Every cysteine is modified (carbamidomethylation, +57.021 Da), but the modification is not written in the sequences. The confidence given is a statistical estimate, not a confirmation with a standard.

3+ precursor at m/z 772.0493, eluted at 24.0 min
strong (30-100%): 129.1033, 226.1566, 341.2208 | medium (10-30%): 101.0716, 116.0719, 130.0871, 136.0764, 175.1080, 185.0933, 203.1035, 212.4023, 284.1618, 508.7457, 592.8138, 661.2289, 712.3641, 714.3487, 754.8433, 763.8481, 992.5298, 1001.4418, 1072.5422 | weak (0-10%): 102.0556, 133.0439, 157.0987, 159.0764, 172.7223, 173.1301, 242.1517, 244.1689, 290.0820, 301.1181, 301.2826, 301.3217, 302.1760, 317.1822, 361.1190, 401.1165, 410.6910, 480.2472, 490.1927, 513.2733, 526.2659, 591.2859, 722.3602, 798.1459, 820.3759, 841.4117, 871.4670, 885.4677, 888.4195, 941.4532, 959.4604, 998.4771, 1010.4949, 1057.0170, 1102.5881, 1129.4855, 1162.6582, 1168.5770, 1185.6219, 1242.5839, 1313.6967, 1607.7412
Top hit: TTVYQGHTALLQCEAQGDPKP (prob. 99%)
Modifications: only the fixed ones
Elemental formula: C99H156N28O34S
Calculated mass: 2313.1059 Da
Mass error: +8.7 ppm
Bond coverage: 13 of 20
Protein match: Inactive tyrosine-protein kinase 7 (PTK7, Q13308)
Organism: Homo sapiens
Labelled peaks:
101.0716  Imm-Q
102.0556  Imm-E
116.0719  y1
133.0439  Imm-C(cam)
136.0764  Imm-Y
175.1080  a2
185.0933  b2-H2O
203.1035  b2
226.1566  y2-H2O
242.1517  int LQ
244.1689  y2
284.1618  b3-H2O
290.0820  int CE
301.1181  int QGD
302.1760  b3
341.2208  y3
361.1190  int CEA
513.2733  y5
712.3641  y7
841.4117  y8
888.4195  b8
941.4532  b9-H2O
959.4604  b9
998.4771  y18-NH3²⁺
1001.4418  y9
1072.5422  b10
1129.4855  y10
1168.5770  b11-NH3
1185.6219  b11
1242.5839  y11
1313.6967  b12

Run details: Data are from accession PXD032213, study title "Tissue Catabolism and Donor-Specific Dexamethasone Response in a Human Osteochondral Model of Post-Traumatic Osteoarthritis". The biological source of the sample is Homo sapiens. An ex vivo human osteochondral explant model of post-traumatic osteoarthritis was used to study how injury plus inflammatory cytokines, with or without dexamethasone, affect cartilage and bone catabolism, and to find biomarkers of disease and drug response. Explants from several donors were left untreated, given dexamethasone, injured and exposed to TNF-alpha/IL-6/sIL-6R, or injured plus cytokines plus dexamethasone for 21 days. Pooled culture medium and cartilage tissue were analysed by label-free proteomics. Digestion of the proteins employed trypsin. The mass spectrometer used was Q Exactive HF-X, with HCD as the fragmentation method.